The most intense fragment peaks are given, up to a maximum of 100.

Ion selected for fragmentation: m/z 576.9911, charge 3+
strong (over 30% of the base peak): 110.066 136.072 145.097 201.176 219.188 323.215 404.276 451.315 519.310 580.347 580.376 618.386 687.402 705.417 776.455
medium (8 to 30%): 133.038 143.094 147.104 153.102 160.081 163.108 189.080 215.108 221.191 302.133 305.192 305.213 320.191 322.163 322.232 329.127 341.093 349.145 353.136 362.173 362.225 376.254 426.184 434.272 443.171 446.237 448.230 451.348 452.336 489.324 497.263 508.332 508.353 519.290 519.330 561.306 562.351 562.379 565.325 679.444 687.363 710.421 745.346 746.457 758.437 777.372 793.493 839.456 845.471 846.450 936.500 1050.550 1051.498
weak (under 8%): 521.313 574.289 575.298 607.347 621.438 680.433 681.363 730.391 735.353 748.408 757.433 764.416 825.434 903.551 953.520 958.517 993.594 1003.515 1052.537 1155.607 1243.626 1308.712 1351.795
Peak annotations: b(1) 404.276, y(1) 451.315, b(2) 519.310, y(2)-H2O 562.351, y(2) 580.376, b(3) 618.386, y(3) 679.444, b(4)-H2O 687.402, b(4) 705.417, b(5)-H2O 758.437, b(5) 776.455, y(4) 793.493, b(6) 936.500, y(5) 953.520, b(7) 1050.550
Rank 1: (+304.21)-VDVSAC(+57.02)NVEK(+304.21) (99%)
Elemental formula: C59[13C]14H125N19[15N]2O24S
Error: +10.2 ppm
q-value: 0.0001
Neutral mass: 1727.951 Da

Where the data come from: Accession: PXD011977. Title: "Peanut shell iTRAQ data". Biological source: Arachis hypogaea. Experimental condition: run type: fraction series; material: shell; extract: high-pH reversed-phase peptide fraction; itraq channels: mixed treatment conditions. Protease used: trypsin. The instrument was TripleTOF 5600.